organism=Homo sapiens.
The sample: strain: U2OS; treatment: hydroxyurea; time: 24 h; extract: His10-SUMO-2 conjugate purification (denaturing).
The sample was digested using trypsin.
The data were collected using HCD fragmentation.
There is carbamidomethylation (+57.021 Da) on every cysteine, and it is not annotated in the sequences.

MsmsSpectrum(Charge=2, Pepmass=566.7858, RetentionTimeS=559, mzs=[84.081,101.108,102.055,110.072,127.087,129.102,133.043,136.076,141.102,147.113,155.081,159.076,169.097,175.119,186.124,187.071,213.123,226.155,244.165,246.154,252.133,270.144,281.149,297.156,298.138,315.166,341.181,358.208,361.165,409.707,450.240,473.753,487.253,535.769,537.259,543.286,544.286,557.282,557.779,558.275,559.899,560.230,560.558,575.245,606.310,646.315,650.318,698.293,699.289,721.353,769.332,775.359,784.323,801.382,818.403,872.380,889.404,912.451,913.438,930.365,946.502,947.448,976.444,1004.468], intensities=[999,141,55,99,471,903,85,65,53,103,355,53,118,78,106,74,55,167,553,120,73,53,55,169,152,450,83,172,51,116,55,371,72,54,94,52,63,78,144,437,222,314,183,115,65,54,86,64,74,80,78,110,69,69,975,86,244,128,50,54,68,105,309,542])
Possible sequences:
1. KGEPAYENPK 99%
Mods: none
Molecular formula: C50H77N13O17
Monoisotopic mass: 1131.5560 Da
Matched intensity: 66%
Cleavages seen: 9 of 9
Protein: Autism susceptibility gene 2 protein (AUTS2, Q8WXX7)
Measured neutral mass: 1131.557 Da
Fragment annotation:
| m/z | ion |
|---|---|
| 84.081 | Imm-K-NH3 |
| 101.108 | a_1 |
| 102.055 | Imm-E |
| 129.102 | y_1-H2O |
| 136.076 | Imm-Y |
| 147.113 | y_1 |
| 159.076 | int GE-CO |
| 169.097 | b_2-NH3 |
| 186.124 | b_2 |
| 187.071 | int GE |
| 226.155 | y_2-H2O |
| 244.165 | y_2 |
| 297.156 | b_3-H2O |
| 298.138 | b_3-NH3 |
| 315.166 | b_3 |
| 341.181 | y_3-NH3 |
| 358.208 | y_3 |
| 409.707 | y_7++ |
| 487.253 | y_4 |
| 557.779 | prec-H2O++ |
| 558.275 | prec-NH3++ |
| 575.245 | int PAYEN |
| 646.315 | b_6 |
| 650.318 | y_5 |
| 721.353 | y_6 |
| 775.359 | b_7 |
| 801.382 | y_7-NH3 |
| 818.403 | y_7 |
| 872.380 | b_8-NH3 |
| 889.404 | b_8 |
| 947.448 | y_8 |
| 1004.468 | y_9 |